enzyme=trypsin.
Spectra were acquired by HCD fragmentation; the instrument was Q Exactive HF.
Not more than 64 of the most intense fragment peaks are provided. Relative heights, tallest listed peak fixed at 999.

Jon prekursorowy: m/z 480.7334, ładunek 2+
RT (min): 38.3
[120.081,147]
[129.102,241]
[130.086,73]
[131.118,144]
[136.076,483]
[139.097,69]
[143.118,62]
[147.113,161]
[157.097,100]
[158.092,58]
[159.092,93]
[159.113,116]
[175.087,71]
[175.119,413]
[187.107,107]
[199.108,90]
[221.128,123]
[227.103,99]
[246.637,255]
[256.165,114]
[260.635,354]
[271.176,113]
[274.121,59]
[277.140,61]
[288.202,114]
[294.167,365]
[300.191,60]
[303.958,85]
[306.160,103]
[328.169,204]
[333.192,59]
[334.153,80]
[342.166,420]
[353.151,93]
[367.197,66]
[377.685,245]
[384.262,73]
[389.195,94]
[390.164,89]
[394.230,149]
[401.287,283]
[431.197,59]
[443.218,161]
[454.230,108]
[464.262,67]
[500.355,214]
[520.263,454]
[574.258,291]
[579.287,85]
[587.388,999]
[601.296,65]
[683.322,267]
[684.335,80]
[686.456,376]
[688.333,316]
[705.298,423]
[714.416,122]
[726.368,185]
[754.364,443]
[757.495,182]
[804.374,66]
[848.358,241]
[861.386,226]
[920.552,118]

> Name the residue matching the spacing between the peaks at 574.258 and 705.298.
The two peaks differ by 131.040; this matches methionine (M), residue mass 131.040.

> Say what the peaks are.
175.119 y1 | 443.218 y3 | 574.258 y4 | 705.298 y5 | 353.151 y5^2 | 861.386 y7 | 431.197 y7^2 | 157.097 b2 | 256.165 b3 | 158.092 y1-NH3 | 294.167 y2-H2O | 129.102 a2

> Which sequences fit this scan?
VGVMMMHR, probability 99%

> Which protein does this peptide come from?
Serpin H1 (SERPINH1, P50454), residues 232 to 239.

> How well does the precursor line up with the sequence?
The theoretical value, m/z 480.7324, yields a relative error of +2.0 ppm.